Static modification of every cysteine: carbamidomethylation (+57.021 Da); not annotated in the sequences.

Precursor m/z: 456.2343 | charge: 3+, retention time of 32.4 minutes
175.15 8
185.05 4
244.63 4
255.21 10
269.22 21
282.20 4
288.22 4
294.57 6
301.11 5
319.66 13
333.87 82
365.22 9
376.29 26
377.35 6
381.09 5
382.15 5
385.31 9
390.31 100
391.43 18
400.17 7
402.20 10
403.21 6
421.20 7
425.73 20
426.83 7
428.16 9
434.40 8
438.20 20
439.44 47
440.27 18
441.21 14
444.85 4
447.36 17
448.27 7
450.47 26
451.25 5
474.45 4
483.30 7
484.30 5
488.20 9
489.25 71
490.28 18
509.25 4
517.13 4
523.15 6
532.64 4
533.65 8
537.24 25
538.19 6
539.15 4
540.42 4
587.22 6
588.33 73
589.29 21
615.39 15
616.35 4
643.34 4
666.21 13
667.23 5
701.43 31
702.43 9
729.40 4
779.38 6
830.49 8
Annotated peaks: 175.15 y1, 288.22 y2, 402.20 y3, 489.25 y4, 588.33 y5, 294.57 y5(2+), 701.43 y6, 830.49 y7, 533.65 y9(2+), 615.39 y10(2+), 301.11 b2, 400.17 b3, 537.24 b4, 269.22 b4(2+), 666.21 b5, 333.87 b5(2+), 779.38 b6, 390.31 b6(2+), 439.44 b7(2+), 483.30 b8(2+), 540.42 b9(2+), 509.25 a4, 450.47 precursor-H2O(3+), 490.28 y4+i, 538.19 b4+i, 589.29 y5+i, 667.23 b5+i, 702.43 y6+i
Candidate peptides:
* HM[+31.9898]VHELVSNLR: highly likely, 90%
Modified residues: dioxidation on M2
Precursor mass error: -0.9 ppm
Explained intensity: 67%
Bond coverage: 10 of 10
From protein: Triosephosphate isomerase (tpiA, P0A860)
Taxon: Escherichia coli
Measured neutral mass: 1365.681 Da
Order taken from the database: none

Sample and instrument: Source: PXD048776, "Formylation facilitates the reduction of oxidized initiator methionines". The origin of the sample is Escherichia coli. The study asks how formylation or acetylation of initiator methionines affects their oxidation and their enzymatic reduction by methionine sulfoxide reductases. These two runs appear to be in vitro assays of a formylated MobB N-terminal substrate reduced by MsrA or by MsrB. Recorded for this sample: method: C18 nanoLC, Orbitrap Fusion Lumos, positive mode, DDA CID. Proteolytic enzyme: trypsin. Fragmentation method: CID. MS2 resolution: low (0.5 m/z tolerance).